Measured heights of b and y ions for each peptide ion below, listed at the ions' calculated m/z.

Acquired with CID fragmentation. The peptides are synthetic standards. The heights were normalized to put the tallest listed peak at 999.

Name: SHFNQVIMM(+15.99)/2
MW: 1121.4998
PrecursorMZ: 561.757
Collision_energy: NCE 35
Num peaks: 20
166.053 140 y1+
225.098 8 b2+
297.094 718 y2+
307.638 1 b5++
357.172 7 b6++
372.167 8 b3+
410.178 337 y3+
413.714 52 b7++
479.234 94 b8++
486.210 30 b4+
509.246 106 y4+
518.241 16 y8++
614.268 104 b5+
637.305 18 y5+
713.337 402 b6+
751.348 8 y6+
826.421 999 b7+
898.416 13 y7+
957.461 443 b8+
1035.475 1 y8+

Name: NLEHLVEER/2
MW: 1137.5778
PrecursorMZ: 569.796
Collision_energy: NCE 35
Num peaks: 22
175.119 76 y1+
228.134 161 b2+
247.622 1 b4++
304.162 610 y2+
304.164 610 b5++
323.182 24 y5++
357.177 197 b3+
391.711 361 y6++
418.219 1 b7++
433.204 292 y3+
456.233 336 y7++
494.236 222 b4+
512.775 201 y8++
532.273 579 y4+
607.320 316 b5+
645.357 571 y5+
706.388 218 b6+
782.416 999 y6+
835.431 506 b7+
911.458 685 y7+
964.473 96 b8+
1024.542 3 y8+

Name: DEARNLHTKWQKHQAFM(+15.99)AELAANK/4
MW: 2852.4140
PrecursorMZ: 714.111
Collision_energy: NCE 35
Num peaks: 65
202.119 6 y4++
236.611 11 b4++
245.077 29 b2+
261.156 105 y2+
279.472 9 b7+++
313.154 10 b8+++
316.114 33 b3+
323.182 25 y6++
332.193 86 y3+
350.175 13 b6++
403.230 124 y4+
417.879 5 b10+++
418.704 82 b7++
432.218 10 y8++
460.565 89 b11+++
469.228 191 b8++
472.215 18 b4+
503.264 63 b12+++
505.752 64 y9++
516.314 234 y5+
533.275 357 b9++
541.271 34 y10++
586.258 216 b5+
591.636 425 b14+++
605.300 175 y11++
615.315 838 b15+++
639.665 151 y16+++
645.357 215 y6+
664.338 703 b16+++
673.347 673 y17+++
673.830 673 y12++
699.342 740 b6+
716.394 37 y7+
754.392 378 b12++
756.728 148 y19+++
780.043 577 b19+++
794.743 161 y20+++
801.906 139 y14++
817.738 383 b20+++
822.921 270 b13++
836.401 580 b7+
841.417 811 b21+++
846.776 64 y21+++
863.429 494 y8+
865.096 999 b22+++
886.951 59 b14++
894.946 534 y15++
937.449 139 b8+
958.994 235 y16++
996.003 163 b16++
1009.517 185 y17++
1010.498 359 y9+
1065.544 50 b9+
1069.521 67 b17++
1081.535 201 y10+
1105.040 20 b18++
1134.589 18 y19++
1169.561 82 b19++
1191.610 14 y20++
1209.593 58 y11+
1226.103 4 b20++
1251.623 14 b10+
1261.621 9 b21++
1269.661 4 y21++
1346.652 24 y12+

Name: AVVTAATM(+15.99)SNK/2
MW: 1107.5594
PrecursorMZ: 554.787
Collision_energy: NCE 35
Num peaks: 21
171.113 104 b2+
261.156 75 y2+
270.181 248 b3+
348.188 204 y3+
371.229 239 b4+
420.200 48 y8++
442.266 402 b5+
469.734 731 y9++
495.223 375 y4+
513.303 512 b6+
519.268 20 y10++
596.271 562 y5+
614.351 181 b7+
667.308 999 y6+
738.345 443 y7+
761.386 163 b8+
839.393 842 y8+
848.418 98 b9+
938.461 478 y9+
962.461 103 b10+
1037.530 1 y10+

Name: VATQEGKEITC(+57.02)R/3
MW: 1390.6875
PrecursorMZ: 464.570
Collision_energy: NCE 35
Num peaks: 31
168.078 1 y2++
171.113 63 b2+
175.119 13 y1+
218.602 16 y3++
272.160 15 b3+
275.144 22 y4++
335.150 50 y2+
339.666 8 y5++
357.693 10 b7++
400.219 17 b4+
403.713 22 y6++
422.214 50 b8++
432.224 145 y7++
436.197 213 y3+
478.756 37 b9++
496.745 57 y8++
529.262 36 b5+
529.280 36 b10++
549.281 43 y4+
560.774 75 y9++
586.283 11 b6+
611.298 999 y10++
646.817 197 y11++
678.324 20 y5+
714.378 8 b7+
806.419 1 y6+
843.421 46 b8+
863.440 3 y7+
956.505 4 b9+
992.483 1 y8+
1057.552 1 b10+

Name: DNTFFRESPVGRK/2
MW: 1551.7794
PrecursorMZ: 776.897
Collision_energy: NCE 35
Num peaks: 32
230.077 3 b2+
303.214 3 y2+
322.198 1 y6++
331.125 11 b3+
360.235 8 y3+
391.185 2 b6++
455.706 4 b7++
459.304 8 y4+
478.193 9 b4+
499.222 6 b8++
538.304 20 y9++
547.749 7 b9++
556.357 25 y5+
597.283 6 b10++
611.838 22 y10++
625.262 29 b5+
643.389 109 y6+
662.362 29 y11++
703.844 379 b12++
719.383 999 y12++
772.431 2 y7+
781.363 5 b6+
910.405 89 b7+
928.532 11 y8+
997.437 30 b8+
1075.601 7 y9+
1094.490 1 b9+
1193.559 26 b10+
1222.669 2 y10+
1250.580 27 b11+
1323.717 1 y11+
1406.681 2 b12+

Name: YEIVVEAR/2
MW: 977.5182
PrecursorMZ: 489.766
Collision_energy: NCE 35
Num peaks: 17
175.119 8 y1+
237.637 1 y4++
246.156 64 y2+
287.171 1 y5++
293.113 749 b2+
343.713 40 y6++
375.199 140 y3+
406.197 327 b3+
408.235 4 y7++
474.267 378 y4+
505.266 126 b4+
573.336 544 y5+
604.334 64 b5+
686.420 999 y6+
733.377 37 b6+
804.414 10 b7+
815.462 27 y7+

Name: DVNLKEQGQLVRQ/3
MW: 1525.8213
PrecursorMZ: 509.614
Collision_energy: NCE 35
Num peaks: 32
147.076 14 y1+
152.092 1 y2++
215.103 147 b2+
258.169 22 y4++
303.178 86 y2+
322.198 23 y5++
329.146 75 b3+
350.187 1 b6++
350.709 32 y6++
402.246 266 y3+
414.217 50 b7++
414.738 50 y7++
442.230 98 b4+
479.259 30 y8++
515.330 148 y4+
543.307 231 y9++
563.299 211 b10++
570.325 10 b5+
599.849 210 y10++
612.833 77 b11++
643.389 31 y5+
656.870 999 y11++
690.883 260 b12++
699.367 18 b6+
700.410 39 y6+
706.404 3 y12++
827.426 31 b7+
828.469 8 y7+
884.447 31 b8+
957.511 1 y8+
1012.506 16 b9+
1125.590 3 b10+

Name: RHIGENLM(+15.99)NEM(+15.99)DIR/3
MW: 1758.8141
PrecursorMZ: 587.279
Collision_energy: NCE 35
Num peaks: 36
175.119 32 y1+
204.129 5 b3++
232.640 17 b4++
275.636 1 y4++
288.203 628 y2+
294.167 69 b2+
297.161 32 b5++
340.158 19 y5++
354.183 173 b6++
397.179 185 y6++
403.230 52 y3+
407.251 140 b3+
410.725 329 b7++
464.273 42 b4+
470.697 143 y7++
484.243 566 b8++
527.239 132 y8++
550.265 137 y4+
593.315 47 b5+
605.785 123 b10++
648.782 8 y10++
677.292 74 y11++
679.303 130 b11++
679.308 130 y5+
707.358 131 b6+
733.834 130 y12++
736.816 999 b12++
793.351 623 y6+
793.359 623 b13++
802.364 12 y13++
820.442 131 b7+
940.386 154 y7+
967.478 47 b8+
1053.470 10 y8+
1081.521 5 b9+
1167.513 10 y9+

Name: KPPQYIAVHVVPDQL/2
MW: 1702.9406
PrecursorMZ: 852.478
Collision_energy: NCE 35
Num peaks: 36
260.160 10 y2+
323.208 7 b3+
375.187 14 y3+
404.222 1 y7++
451.266 9 b4+
472.240 454 y4+
489.274 3 y9++
517.793 28 b9++
545.816 13 y10++
567.327 53 b10++
571.309 117 y5+
614.330 17 b5+
616.861 91 b11++
627.348 13 y11++
665.388 31 b12++
670.377 21 y6+
691.377 13 y12++
722.901 159 b13++
727.414 47 b6+
786.930 203 b14++
788.430 186 y14++
798.451 60 b7+
807.436 119 y7+
897.519 105 b8+
906.504 27 y8+
977.541 27 y9+
1034.578 70 b9+
1090.625 17 y10+
1133.647 171 b10+
1232.715 999 b11+
1253.689 13 y11+
1329.768 3 b12+
1381.747 13 y12+
1444.795 29 b13+
1478.800 39 y13+
1575.853 7 y14+

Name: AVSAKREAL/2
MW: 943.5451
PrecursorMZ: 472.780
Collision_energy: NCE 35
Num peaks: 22
171.113 86 b2+
203.139 13 y2+
229.142 1 b5++
244.645 1 y4++
258.145 34 b3+
307.193 2 b6++
308.692 19 y5++
329.182 8 b4+
344.211 50 y6++
371.714 42 b7++
387.727 999 y7++
407.233 59 b8++
437.261 116 y8++
457.277 3 b5+
488.283 92 y4+
613.378 18 b6+
616.378 110 y5+
687.415 87 y6+
742.421 15 b7+
774.447 395 y7+
813.458 8 b8+
873.515 1 y8+

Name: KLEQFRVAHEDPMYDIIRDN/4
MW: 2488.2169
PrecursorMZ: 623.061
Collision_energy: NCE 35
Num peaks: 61
186.118 1 b3++
242.186 4 b2+
248.088 11 y2+
250.147 2 b4++
259.140 7 y4++
268.157 2 b6+++
301.180 2 b7+++
315.682 35 y5++
370.545 7 b9+++
371.229 9 b3+
373.196 14 y6++
401.732 3 b6++
404.189 121 y3+
451.266 3 b7++
454.727 90 y7++
499.287 15 b4+
506.561 9 y12+++
517.273 558 y4+
555.314 59 b9++
563.263 10 y14+++
615.297 25 y15+++
619.836 1 b10++
620.630 1 b15+++
630.357 178 y5+
646.356 11 b5+
664.320 11 y16+++
677.349 999 b11++
690.809 13 y11++
696.019 47 b17+++
707.006 18 y17+++
725.875 88 b12++
745.384 417 y6+
748.053 137 b18+++
750.020 56 y18+++
759.338 21 y12++
786.395 371 b19+++
787.715 186 y19+++
791.396 894 b13++
794.857 15 y13++
802.457 16 b6+
844.391 11 y14++
872.927 167 b14++
901.525 7 b7+
908.447 267 y7+
922.441 32 y15++
930.441 683 b15++
972.562 8 b8+
986.983 109 b16++
995.976 3 y16++
1039.488 12 y8+
1043.525 2 b17++
1060.005 3 y17++
1109.621 2 b9+
1121.576 3 b18++
1124.526 1 y18++
1136.541 65 y9+
1181.068 1 y19++
1238.664 1 b10+
1251.567 2 y10+
1353.691 5 b11+
1380.610 1 y11+

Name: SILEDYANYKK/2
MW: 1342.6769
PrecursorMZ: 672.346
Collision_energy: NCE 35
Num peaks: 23
201.123 44 b2+
275.208 19 y2+
312.179 7 y5++
314.207 68 b3+
438.271 37 y3+
443.250 41 b4+
451.224 27 y7++
515.746 55 y8++
552.314 74 y4+
558.277 91 b5+
572.288 999 y9++
599.293 16 b10++
623.351 119 y5+
628.830 66 y10++
721.340 17 b6+
786.414 396 y6+
792.377 18 b7+
901.441 353 y7+
906.420 14 b8+
1030.484 347 y8+
1069.484 39 b9+
1143.568 342 y9+
1197.579 22 b10+